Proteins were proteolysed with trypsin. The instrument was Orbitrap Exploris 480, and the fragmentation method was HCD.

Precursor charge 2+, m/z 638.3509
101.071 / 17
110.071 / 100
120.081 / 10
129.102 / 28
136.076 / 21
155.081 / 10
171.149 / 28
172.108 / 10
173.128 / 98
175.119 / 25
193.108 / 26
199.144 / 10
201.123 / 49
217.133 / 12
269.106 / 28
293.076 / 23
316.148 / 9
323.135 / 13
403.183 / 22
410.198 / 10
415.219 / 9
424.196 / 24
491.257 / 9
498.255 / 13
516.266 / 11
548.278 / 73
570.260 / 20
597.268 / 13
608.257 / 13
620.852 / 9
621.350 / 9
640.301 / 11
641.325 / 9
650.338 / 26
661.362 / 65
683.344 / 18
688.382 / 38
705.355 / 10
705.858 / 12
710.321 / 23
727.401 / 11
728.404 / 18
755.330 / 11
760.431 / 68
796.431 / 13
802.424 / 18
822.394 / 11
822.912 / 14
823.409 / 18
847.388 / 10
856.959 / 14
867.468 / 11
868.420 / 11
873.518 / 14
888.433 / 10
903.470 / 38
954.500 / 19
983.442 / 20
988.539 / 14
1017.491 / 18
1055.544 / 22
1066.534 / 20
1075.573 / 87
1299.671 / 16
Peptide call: TVSDIVLGASSAR
Conf.: 50%
Could also be: TVSDLVLGASSAR - 50%
The sequence fits with Ile and with Leu.
Measured neutral mass: 1274.687 Da
Assignments for the leading candidate: a2+ at 173.128; y1+ at 175.119; b2+ at 201.123; int SDI at 316.148; b4+ at 403.183; int VSDI at 415.219; y5+ at 491.257; b5-H2O+ at 498.255; b5+ at 516.266; y6+ at 548.278; y7+ at 661.362; y8+ at 760.431; y9+ at 873.518; y10+ at 988.539; y11+ at 1075.573